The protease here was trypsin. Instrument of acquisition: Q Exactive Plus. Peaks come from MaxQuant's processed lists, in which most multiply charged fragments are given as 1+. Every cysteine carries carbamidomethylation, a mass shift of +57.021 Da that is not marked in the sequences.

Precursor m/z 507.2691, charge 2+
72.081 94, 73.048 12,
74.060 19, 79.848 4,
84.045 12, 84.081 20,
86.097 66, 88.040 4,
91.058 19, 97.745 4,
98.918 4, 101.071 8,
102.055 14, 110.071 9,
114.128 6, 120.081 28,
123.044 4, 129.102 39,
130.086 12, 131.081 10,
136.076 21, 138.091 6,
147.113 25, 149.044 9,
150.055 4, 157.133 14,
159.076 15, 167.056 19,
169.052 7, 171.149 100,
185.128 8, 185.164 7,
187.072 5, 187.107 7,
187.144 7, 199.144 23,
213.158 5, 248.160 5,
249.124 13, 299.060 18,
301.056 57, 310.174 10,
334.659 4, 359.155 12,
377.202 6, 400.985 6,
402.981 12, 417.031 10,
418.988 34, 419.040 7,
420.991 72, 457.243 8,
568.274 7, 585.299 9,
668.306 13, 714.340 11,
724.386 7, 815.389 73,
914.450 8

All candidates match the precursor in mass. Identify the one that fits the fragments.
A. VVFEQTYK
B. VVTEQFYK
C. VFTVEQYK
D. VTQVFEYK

B
Matches among the b and y ions: 5 for A, 8 for B, 3 for C and 3 for D.

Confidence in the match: 99%
Annotation:
imm(V) 72.08
imm(T) 74.06
imm(E-H2O) 84.05
imm(K-NH3) 84.08
imm(Q) 101.07
imm(E) 102.06
imm(F) 120.08
y1-H2O+ 129.10
y1-NH3+ 130.09
imm(Y) 136.08
y1+ 147.11
a2+ 171.15
b2+ 199.14
y2+ 310.17
TEQ internal 359.16
y3+ 457.24
y4-NH3+ 568.27
y4+ 585.30
y5+ 714.34
y6+ 815.39
y7+ 914.45